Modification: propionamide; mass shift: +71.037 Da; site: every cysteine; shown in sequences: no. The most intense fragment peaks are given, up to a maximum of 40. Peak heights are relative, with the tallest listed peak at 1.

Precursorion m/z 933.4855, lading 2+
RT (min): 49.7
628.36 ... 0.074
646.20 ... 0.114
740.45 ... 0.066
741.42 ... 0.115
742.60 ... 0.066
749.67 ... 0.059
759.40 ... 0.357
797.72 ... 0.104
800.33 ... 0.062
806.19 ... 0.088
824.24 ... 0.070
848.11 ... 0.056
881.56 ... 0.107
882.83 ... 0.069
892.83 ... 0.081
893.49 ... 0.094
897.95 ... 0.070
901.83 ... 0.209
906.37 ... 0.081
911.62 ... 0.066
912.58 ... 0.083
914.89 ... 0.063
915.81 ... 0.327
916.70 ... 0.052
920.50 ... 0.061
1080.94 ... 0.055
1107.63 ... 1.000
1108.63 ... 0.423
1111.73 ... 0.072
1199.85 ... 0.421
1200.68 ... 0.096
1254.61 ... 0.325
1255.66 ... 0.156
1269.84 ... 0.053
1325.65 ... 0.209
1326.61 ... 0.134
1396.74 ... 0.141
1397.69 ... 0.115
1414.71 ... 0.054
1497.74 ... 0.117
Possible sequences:
  IAAITAAM(+15.99)PEGTGLTSFAK | 99%
Molecular formula: C82H136N20O27S; Calculated mass: 1864.9605 Da; Mass error: -2.1 ppm; Intensity explained: 59%; Bonds covered: 8 of 18; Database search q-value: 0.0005; Precursor neutral mass: 1864.956 Da; Residues whose order the peaks leave open: I1-A3, P9-E10, G11-T15, S16-K19
Interpreted peaks: 881.56 y9, 1107.63 y11, 1254.61 y12, 1325.65 y13, 1396.74 y14, 1497.74 y15, 749.67 y15^2, 806.19 y16^2, 759.40 b8, 1414.71 b15, 740.45 y15-H2O^2, 741.42 b8-H2O, 742.60 b8-H2O iso1, 1108.63 y11 iso1, 1255.66 y12 iso1, 1326.61 y13 iso1, 1397.69 y14 iso1

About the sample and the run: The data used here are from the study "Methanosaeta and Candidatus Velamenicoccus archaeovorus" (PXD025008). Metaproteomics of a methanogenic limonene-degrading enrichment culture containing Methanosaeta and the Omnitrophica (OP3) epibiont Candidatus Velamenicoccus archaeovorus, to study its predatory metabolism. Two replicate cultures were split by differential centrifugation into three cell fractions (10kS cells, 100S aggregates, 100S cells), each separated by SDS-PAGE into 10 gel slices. Recorded for this sample: run type: fraction series; organism: Methanosaeta and Candidatus Velamenicoccus archaeovorus (enrichment culture); material: cells; medium: methanogenic medium with limonene as carbon source; fraction: gel slice 01. The peptides result from digestion with trypsin. The instrument in this experiment was LTQ Orbitrap Velos; ions were fragmented by CID. Fragment tolerance: 0.5 m/z.